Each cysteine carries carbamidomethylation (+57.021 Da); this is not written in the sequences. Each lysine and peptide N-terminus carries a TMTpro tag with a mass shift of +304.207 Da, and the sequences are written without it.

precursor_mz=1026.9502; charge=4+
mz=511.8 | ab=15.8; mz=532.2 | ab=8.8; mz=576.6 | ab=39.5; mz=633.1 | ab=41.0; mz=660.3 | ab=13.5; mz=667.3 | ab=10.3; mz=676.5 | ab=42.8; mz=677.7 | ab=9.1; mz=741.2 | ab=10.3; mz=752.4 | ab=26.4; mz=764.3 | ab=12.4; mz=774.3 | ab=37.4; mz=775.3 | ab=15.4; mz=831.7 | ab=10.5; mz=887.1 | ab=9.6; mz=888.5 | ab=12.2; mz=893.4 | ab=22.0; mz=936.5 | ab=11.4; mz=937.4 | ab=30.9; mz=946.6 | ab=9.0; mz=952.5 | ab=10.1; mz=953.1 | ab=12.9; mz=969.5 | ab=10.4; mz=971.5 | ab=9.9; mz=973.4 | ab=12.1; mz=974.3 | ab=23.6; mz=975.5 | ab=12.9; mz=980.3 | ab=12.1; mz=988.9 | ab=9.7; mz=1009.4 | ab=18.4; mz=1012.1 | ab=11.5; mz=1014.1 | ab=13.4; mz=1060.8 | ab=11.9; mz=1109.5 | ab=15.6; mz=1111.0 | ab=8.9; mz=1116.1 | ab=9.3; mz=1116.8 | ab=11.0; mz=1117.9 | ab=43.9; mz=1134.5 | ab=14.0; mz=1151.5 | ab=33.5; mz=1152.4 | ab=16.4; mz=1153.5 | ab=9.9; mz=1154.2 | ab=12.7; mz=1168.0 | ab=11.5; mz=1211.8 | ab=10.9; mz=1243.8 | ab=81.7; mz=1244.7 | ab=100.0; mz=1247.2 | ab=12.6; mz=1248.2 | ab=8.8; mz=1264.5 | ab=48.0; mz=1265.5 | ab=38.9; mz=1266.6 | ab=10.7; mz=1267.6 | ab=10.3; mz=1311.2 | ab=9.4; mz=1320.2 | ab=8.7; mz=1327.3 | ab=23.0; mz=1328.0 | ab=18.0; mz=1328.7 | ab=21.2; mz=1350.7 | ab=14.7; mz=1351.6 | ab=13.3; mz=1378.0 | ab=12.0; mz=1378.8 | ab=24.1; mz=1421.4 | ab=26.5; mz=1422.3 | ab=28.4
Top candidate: SQEDEEEISTS(ph)PGVSEFVSDAFDTCSLNQEDLR (75%) / SQEDEEEISTSPGVS(ph)EFVSDAFDTCSLNQEDLR (5%) / SQEDEEEIST(ph)SPGVSEFVSDAFDTCSLNQEDLR (5%) / SQEDEEEIS(ph)TSPGVSEFVSDAFDTCSLNQEDLR (5%)
The peaks do not settle the modification site.
From protein: Synapse-associated protein 1 (Syap1, Q9D5V6)
Location: 273-305
Labelled peaks under the best match:
  1243.8 y22++
  1264.5 b8
  1265.5 b8 M+1
  774.3 y6
  1151.5 b7
  1421.4 y25++
  1327.3 y23++
  893.4 b5
  1328.7 y24-H3PO4++
  1009.4 y17++
  1152.4 b7 M+1
  1109.5 b17-H2O++
  775.3 y6 M+1
  1350.7 y11
  1134.5 y9
  660.3 y5
  764.3 b4
  1378.0 b22++ or y24++
  1168.0 b18++
  532.2 y4

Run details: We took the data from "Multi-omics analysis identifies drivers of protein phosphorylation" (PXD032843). Source organism: Mus musculus. Sample conditions: strain: Collaborative Cross strains (mixed in multiplex); material: kidney; treatment: fasted 6 hours; extract: Fe-NTA phosphopeptide enrichment; multiplexed samples: male and female mice of 58 Collaborative Cross strains plus pooled reference. The protein sample was treated with Lys-C for digestion. Frag. method: CID. Fragments were measured at unit resolution, so match them within 0.5 m/z.